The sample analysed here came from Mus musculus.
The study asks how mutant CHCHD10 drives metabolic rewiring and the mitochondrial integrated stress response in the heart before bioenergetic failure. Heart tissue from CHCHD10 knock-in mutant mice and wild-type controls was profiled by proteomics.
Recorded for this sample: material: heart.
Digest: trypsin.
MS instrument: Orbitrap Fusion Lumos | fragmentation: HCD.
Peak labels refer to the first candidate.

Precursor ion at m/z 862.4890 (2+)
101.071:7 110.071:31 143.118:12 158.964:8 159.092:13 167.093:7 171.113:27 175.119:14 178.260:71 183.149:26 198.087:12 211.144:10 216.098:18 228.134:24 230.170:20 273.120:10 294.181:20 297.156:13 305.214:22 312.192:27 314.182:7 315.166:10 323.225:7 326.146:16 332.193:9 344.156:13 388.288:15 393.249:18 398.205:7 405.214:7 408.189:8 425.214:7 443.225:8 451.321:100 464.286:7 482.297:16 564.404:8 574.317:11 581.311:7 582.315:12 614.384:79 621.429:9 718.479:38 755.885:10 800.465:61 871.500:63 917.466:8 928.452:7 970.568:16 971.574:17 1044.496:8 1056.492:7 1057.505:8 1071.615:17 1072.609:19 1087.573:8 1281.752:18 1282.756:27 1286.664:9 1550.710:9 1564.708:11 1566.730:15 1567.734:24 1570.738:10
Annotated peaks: y1 +K(+304.21) (451.32) | y2 +Y (614.38) | y3 +W (800.47) | y4 +A (871.50) | y5 +V (970.57) | y6 +T (1071.62) | y8 +PI (1281.75) | b2 +VA (171.11) | b3 +G (228.13) | b4 +S (315.17) | b5 +Q (443.23) | b4-H2O (297.16) | b5-H2O (425.21) | a2 (143.12) | AGS-H2O internal (198.09) | AGS internal (216.10) | GSQ internal (273.12) | PIT-H2O internal (294.18) | PIT internal (312.19) | AGSQ internal (344.16) | PITVA internal (482.30) | immonium Q (101.07) | immonium W (159.09) | tag ion (305.21) | y5 iso1 (971.57) | y6 iso1 (1072.61) | y8 iso1 (1282.76)
Candidate: VAGSQPITVAWYK(+304.21), 99%
PTMs: a TMTpro tag on K13
Molecular formula: C75[13C]7H127N17[15N]2O21
Mass error: +0.3 ppm
Source protein: Titin (Ttn, A2ASS6)
Location: 9161-9173